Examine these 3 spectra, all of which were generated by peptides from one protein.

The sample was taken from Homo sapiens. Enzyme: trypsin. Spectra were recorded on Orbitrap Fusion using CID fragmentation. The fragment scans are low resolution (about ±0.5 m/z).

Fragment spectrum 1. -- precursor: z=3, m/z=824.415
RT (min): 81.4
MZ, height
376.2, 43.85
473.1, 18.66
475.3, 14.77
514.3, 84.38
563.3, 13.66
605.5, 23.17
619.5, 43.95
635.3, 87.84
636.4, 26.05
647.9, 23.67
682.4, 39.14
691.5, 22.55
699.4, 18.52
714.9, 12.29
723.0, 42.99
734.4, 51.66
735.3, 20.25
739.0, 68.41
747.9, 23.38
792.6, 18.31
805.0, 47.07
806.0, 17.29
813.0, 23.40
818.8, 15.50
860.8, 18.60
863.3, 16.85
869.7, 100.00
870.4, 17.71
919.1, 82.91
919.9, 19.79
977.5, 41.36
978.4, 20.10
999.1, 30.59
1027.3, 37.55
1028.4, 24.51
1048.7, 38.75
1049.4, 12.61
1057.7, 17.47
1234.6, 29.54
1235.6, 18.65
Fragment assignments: y1+ at 376.2, y2+ at 475.3, y3+ at 635.3, y4+ at 734.4, y6+ at 977.5, y9+ at 1234.6, y11++ at 723.0, y16++ at 1057.7, b6+ at 1027.3, b6++ at 514.3, b8++ at 619.5, b9++ at 647.9, b10++ at 691.5, b11++ at 747.9, b12++ at 805.0, b13++ at 869.7, b14++ at 919.1, b15++ at 999.1, b16++ at 1048.7, y14-H2O++ at 919.9, b10-H2O++ at 682.4, b11-H2O++ at 739.0, y3+ isotope at 636.4, y6+ isotope at 978.4, b6+ isotope at 1028.4, y9+ isotope at 1235.6
Candidate sequences:
1. (+229.16)-QPC(+57.02)HC(+57.02)DPIGSLNEVC(+57.02)VK(+229.16) (prob. 99%)

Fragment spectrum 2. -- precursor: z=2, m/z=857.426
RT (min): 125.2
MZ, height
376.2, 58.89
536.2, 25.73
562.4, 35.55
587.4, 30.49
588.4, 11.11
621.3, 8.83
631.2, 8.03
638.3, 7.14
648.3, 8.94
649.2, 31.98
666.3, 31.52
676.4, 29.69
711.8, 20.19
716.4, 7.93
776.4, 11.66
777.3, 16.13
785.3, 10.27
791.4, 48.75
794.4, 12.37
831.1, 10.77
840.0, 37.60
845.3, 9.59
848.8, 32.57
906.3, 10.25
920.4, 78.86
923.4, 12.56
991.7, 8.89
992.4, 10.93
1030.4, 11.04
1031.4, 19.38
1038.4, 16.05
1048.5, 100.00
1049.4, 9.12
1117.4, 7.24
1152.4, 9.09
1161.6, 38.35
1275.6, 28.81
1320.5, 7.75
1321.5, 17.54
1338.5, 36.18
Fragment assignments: y1+ at 376.2, y2+ at 562.4, y3+ at 676.4, y4+ at 791.4, y5+ at 920.4, y6+ at 1048.5, y7+ at 1161.6, y8+ at 1275.6, y9++ at 711.8, y10++ at 785.3, b6+ at 666.3, b7+ at 794.4, b8+ at 923.4, b9+ at 1038.4, b10+ at 1152.4, b11+ at 1338.5, y6-H2O+ at 1030.4, y6-NH3+ at 1031.4, b5-NH3+ at 536.2, b6-H2O+ at 648.3, b6-NH3+ at 649.2, b7-NH3+ at 777.3, b8-NH3+ at 906.3, b11-H2O+ at 1320.5, b11-NH3+ at 1321.5, b7-H2O+ or y10-H2O++ at 776.4, precursor-H2O++ at 848.8, y6+ isotope at 1049.4
Candidate sequences:
1. SGFFNLQEDNWK(+229.16) (prob. 99%)

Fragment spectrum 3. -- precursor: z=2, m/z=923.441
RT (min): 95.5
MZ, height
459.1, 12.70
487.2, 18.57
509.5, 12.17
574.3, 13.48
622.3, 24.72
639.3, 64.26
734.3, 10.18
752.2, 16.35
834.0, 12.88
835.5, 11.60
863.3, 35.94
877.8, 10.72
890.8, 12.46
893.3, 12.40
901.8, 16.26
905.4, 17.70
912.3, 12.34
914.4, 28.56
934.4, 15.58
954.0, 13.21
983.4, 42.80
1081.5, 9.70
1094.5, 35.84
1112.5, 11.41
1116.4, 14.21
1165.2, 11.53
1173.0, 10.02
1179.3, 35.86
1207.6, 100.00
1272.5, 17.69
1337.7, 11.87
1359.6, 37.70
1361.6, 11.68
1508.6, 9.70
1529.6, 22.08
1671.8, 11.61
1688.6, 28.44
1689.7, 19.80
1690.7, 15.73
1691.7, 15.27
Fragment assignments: y5+ at 639.3, y7+ at 912.3, y8+ at 983.4, y9+ at 1112.5, y10+ at 1272.5, y11+ at 1359.6, y13+ at 1529.6, b3+ at 487.2, b4+ at 574.3, b5+ at 734.3, b6+ at 863.3, b7+ at 934.4, b8+ at 1094.5, b9+ at 1207.6, b11+ at 1361.6, b12+ at 1508.6, b13+ at 1671.8, y5-NH3+ at 622.3, a3+ at 459.1, a6+ at 835.5, precursor-H2O++ at 914.4
Candidate sequences:
1. (+229.16)-SGLSC(+57.02)EAC(+57.02)LPGFYR (prob. 99%)

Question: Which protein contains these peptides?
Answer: Laminin subunit alpha-2 (LAMA2, P24043).